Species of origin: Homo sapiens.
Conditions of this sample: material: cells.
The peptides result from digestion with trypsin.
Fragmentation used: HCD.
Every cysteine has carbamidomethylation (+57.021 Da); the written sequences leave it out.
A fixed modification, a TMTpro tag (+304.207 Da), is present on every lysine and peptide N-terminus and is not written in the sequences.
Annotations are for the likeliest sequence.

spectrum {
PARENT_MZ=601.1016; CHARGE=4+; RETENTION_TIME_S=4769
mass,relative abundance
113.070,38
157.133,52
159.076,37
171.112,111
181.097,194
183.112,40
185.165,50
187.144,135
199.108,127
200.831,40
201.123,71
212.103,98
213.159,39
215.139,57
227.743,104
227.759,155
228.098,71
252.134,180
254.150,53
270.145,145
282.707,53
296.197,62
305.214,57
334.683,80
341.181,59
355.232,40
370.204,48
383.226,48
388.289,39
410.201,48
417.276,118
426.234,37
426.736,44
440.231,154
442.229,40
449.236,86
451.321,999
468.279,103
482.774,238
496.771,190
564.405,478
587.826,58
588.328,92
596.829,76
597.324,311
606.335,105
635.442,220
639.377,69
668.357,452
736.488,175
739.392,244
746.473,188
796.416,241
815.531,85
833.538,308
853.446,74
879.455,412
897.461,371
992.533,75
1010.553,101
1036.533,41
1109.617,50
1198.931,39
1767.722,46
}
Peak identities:
159.076 internal GT
171.112 internal PT-CO
181.097 internal PT-H2O
183.112 internal VT-H2O
185.165 internal LV-CO
187.144 internal TL-CO
199.108 internal PT
201.123 internal VT
213.159 internal LV
215.139 internal TL
252.134 internal APT-H2O
270.145 internal APT
282.707 y2++
305.214 intact tag
341.181 internal APTA
417.276 y5++
451.321 y1
468.279 b1
564.405 y2
597.324 b2
635.442 y3
668.357 b3
736.488 y4
739.392 b4
796.416 b5
815.531 y5-H2O
833.538 y5
879.455 b6-H2O
897.461 b6
992.533 b7-H2O
1010.553 b7
1109.617 b8
Interpretation: YEAAGTLVTLSSAPTAIK
Confidence: 0.99
PTMs: only the fixed ones; Formula: C96[13C]14H183N21[15N]4O33; Calculated mass: 2400.3761 Da; Precursor error: +0.5 ppm; Share of listed intensity explained: 70%; Cleavages seen: 13 of 17; Organism: Homo sapiens; Precursor neutral mass: 2400.377 Da; Order taken from the database: T9-A13